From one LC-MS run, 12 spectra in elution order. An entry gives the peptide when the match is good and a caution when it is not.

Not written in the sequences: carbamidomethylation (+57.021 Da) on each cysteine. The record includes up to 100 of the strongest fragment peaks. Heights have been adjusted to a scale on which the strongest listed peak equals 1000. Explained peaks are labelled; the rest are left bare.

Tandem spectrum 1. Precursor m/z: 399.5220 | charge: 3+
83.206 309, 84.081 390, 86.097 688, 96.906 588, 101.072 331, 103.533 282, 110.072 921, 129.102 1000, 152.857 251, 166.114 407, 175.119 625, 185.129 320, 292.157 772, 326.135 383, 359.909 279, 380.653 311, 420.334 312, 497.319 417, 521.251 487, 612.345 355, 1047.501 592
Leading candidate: unidentified

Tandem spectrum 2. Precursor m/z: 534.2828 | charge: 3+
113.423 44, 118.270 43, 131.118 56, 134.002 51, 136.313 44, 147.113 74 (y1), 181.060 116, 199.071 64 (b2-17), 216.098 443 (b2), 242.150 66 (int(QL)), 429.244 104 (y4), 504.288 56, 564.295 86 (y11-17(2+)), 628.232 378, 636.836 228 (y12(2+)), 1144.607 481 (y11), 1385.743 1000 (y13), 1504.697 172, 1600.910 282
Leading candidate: SQLQGSESARKPGQK 0.90
Theoretical neutral mass: 1599.8329 Da
Order not fixed by the main ion series: S1-Q2, G5-K11, P12-Q14

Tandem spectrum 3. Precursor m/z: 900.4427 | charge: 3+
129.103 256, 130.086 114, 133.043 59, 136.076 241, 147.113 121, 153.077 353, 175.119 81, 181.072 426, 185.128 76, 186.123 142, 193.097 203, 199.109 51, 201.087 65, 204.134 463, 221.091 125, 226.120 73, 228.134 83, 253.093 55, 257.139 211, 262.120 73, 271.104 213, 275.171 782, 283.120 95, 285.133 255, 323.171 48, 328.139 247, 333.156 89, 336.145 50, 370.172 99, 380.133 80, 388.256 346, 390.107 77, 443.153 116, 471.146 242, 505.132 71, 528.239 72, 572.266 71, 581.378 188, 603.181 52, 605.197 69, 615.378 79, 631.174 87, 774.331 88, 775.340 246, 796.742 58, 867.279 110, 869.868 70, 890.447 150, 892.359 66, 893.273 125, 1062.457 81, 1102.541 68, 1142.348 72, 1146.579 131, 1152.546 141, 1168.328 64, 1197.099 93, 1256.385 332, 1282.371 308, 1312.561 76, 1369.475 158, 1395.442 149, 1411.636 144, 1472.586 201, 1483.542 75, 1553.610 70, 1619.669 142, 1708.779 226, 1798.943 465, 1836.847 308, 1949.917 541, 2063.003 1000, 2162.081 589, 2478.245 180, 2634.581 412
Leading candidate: unassigned

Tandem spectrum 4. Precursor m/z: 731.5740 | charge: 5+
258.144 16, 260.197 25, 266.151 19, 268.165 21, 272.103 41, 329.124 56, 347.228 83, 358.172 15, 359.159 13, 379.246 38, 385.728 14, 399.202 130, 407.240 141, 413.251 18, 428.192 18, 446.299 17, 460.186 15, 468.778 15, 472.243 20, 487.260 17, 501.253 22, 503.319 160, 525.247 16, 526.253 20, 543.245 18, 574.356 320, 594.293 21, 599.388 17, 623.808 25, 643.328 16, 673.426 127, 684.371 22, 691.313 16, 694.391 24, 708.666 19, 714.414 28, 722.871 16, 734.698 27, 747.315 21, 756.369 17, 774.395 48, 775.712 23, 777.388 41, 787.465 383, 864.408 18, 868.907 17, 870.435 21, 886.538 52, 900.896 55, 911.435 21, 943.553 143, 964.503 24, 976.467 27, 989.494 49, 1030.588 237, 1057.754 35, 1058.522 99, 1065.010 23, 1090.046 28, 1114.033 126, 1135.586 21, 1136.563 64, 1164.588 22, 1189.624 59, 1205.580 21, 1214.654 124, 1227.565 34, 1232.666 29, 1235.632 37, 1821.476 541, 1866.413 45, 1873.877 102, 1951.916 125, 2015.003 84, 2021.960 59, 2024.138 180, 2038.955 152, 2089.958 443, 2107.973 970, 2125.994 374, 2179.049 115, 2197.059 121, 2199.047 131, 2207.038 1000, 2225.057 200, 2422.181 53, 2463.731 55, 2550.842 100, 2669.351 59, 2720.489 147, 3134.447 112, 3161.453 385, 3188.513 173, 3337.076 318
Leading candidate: not identified

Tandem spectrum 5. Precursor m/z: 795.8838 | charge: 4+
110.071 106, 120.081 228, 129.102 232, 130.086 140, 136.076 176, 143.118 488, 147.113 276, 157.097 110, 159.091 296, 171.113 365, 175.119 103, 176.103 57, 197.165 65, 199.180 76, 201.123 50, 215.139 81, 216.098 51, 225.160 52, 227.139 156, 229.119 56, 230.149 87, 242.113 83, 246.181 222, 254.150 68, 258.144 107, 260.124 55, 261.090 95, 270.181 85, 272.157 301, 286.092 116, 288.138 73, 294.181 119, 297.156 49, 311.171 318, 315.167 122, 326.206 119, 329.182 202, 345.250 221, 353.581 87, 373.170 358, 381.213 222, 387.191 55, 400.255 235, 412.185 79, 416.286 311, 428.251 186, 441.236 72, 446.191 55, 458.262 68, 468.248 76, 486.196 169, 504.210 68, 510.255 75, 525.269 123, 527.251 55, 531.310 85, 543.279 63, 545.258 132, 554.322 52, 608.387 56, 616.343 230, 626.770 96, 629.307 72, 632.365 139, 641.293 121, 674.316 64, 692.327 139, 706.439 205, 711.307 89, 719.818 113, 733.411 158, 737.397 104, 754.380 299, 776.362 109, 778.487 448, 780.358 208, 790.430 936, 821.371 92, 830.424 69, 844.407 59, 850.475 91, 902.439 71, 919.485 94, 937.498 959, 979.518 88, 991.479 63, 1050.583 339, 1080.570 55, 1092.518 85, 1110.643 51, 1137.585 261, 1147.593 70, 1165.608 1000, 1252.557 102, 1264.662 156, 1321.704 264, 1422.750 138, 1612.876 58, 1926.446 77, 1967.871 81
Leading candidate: no peptide assigned

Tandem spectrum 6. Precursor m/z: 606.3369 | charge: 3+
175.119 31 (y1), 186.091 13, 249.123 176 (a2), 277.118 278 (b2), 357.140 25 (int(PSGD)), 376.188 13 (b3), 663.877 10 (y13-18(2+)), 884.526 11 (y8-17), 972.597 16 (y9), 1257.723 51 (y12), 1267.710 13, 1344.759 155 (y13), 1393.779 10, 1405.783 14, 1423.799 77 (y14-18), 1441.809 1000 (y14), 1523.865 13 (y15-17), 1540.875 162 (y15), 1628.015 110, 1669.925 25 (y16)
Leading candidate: FEVPSGDLAALLSSVRR 0.90
Theoretical neutral mass: 1815.9843 Da
Protein: Tyrosine 3-monooxygenase (Th, P04177)
Position in protein: 135-151
Order not fixed by the main ion series: G6-L8, A9-R16

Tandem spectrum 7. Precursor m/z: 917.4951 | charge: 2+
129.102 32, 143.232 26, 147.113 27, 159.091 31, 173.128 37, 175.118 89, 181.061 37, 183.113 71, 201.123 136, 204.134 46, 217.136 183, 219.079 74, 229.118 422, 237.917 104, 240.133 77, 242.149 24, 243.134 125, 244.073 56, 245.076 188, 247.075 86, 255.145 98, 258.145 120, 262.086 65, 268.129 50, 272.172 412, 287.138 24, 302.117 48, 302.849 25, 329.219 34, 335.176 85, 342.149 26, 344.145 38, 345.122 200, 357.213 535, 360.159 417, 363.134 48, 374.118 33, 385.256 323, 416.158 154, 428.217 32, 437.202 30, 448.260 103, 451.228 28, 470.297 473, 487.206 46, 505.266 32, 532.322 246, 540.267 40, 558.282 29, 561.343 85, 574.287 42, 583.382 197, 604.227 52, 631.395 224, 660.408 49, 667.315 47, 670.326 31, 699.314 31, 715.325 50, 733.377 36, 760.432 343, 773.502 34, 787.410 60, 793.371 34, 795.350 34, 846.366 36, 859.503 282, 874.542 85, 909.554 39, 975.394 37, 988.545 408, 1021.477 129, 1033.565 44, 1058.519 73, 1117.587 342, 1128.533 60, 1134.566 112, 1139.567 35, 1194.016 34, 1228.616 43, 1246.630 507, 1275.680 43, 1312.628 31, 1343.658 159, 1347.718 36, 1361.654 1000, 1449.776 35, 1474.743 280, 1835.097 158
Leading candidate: no reliable match

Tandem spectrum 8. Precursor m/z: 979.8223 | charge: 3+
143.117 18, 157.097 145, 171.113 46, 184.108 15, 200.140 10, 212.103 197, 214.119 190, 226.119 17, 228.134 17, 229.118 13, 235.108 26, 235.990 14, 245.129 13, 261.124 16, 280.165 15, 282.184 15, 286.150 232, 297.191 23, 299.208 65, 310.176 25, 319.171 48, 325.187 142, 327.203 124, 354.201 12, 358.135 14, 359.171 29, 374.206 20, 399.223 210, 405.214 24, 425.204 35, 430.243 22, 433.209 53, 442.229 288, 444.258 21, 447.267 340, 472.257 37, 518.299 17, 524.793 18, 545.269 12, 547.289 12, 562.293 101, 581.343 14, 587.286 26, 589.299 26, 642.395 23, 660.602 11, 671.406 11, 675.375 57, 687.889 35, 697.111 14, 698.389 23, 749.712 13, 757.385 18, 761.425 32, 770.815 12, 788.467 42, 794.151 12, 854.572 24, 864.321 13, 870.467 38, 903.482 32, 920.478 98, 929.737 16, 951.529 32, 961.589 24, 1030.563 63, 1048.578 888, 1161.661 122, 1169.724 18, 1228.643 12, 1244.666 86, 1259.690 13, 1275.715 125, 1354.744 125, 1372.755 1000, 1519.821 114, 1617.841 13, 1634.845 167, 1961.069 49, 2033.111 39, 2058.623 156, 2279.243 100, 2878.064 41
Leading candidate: no reliable match

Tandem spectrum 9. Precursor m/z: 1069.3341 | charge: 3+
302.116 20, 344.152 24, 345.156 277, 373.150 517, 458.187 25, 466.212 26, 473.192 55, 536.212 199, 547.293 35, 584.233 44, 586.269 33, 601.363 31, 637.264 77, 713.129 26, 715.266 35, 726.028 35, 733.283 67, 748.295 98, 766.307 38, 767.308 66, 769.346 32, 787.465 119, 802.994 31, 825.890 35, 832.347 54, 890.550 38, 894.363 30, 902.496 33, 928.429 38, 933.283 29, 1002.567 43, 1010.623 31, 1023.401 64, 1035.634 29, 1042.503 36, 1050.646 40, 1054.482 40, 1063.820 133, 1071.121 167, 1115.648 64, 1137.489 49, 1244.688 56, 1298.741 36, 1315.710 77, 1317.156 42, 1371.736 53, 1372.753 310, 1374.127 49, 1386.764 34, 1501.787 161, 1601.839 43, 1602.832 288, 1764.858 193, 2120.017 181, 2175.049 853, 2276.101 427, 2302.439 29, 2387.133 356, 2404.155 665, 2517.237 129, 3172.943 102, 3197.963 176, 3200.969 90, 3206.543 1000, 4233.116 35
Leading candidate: unknown

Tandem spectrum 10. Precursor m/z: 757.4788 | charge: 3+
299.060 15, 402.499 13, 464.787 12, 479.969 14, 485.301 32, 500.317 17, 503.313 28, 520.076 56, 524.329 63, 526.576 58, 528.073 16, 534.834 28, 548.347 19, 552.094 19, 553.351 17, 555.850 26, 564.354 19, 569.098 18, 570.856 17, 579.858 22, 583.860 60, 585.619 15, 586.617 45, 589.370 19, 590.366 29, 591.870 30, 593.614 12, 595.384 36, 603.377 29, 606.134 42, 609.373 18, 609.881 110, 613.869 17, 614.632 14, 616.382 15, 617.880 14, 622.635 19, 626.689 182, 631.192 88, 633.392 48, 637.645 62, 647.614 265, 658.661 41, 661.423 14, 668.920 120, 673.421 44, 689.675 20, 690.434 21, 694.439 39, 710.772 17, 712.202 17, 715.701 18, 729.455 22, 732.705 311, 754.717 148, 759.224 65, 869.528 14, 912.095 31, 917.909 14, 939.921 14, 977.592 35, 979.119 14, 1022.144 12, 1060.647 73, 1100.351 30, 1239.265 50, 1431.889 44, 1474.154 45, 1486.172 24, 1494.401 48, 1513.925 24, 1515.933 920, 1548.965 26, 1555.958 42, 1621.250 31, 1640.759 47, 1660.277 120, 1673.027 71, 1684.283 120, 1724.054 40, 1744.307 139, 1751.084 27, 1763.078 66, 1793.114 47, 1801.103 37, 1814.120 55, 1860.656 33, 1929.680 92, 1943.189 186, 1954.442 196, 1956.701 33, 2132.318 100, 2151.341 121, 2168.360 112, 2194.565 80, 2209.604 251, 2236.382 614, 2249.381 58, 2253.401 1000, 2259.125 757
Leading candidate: no reliable match

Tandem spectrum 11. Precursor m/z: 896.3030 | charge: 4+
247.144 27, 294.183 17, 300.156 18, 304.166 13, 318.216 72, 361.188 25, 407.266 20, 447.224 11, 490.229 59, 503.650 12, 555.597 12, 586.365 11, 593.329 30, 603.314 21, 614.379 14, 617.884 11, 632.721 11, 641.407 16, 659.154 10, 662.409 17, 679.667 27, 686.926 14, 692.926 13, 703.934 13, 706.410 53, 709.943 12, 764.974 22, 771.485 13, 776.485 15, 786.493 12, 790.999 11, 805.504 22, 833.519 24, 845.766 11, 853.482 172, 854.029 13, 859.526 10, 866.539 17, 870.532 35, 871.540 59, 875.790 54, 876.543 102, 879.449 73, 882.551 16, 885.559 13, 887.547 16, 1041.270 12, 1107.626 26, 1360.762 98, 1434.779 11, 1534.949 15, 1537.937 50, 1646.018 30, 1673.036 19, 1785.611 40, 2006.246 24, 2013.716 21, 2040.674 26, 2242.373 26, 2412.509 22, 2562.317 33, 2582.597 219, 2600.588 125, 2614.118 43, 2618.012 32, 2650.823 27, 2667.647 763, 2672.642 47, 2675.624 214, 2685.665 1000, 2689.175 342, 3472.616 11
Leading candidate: unidentified

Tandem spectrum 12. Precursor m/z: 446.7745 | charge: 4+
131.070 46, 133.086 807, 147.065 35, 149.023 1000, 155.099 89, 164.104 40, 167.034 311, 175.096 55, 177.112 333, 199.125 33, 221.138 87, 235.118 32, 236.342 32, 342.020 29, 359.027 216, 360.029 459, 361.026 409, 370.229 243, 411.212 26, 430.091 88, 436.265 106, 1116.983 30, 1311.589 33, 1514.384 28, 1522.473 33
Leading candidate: no reliable match

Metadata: Taxonomy: Rattus norvegicus. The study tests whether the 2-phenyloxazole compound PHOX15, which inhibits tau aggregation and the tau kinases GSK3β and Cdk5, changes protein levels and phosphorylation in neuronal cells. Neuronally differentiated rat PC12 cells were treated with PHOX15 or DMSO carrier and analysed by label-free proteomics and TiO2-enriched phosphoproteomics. Cleaved with trypsin. Acquisition instrument: Q Exactive.